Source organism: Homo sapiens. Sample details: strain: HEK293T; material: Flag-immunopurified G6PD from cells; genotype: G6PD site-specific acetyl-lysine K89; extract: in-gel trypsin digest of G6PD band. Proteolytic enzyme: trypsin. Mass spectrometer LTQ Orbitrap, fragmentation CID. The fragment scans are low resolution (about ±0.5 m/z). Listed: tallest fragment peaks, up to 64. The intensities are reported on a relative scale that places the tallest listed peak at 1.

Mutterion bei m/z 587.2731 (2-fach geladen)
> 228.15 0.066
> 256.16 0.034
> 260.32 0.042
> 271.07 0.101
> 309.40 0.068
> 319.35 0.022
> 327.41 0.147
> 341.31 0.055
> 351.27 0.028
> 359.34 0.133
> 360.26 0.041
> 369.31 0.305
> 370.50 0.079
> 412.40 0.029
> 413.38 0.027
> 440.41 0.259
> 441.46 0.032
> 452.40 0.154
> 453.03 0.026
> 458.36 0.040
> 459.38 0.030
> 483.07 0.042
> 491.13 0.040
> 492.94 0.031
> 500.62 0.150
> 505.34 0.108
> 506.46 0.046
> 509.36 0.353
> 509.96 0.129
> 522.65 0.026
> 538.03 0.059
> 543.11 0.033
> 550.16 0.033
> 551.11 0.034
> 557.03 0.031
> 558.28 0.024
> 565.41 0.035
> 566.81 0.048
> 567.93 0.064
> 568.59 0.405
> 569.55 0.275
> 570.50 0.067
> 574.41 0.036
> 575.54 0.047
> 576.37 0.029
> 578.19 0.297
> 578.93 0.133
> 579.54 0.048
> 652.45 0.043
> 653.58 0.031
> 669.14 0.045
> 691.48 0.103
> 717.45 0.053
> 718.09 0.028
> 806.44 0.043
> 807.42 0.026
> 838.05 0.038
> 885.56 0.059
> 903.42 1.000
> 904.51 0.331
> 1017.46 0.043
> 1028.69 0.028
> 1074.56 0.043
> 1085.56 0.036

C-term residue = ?
It is lysine (K).

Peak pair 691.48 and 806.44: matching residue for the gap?
Peak-to-peak difference 114.96; matches aspartate (D), residue mass 115.03.

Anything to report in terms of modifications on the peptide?
No, nothing to report.

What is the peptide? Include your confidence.
VGNPDGEGEATK
Assignment confidence: 0.99

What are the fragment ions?
271.07 b3
319.35 y3
351.27 b4-NH3
452.40 y9++
505.34 y5
506.46 y5 13C
509.36 y10++
578.19 prec-H2O++
691.48 y7
806.44 y8
807.42 y8 13C
885.56 y9-H2O
903.42 y9
904.51 y9 13C
1017.46 y10
1074.56 y11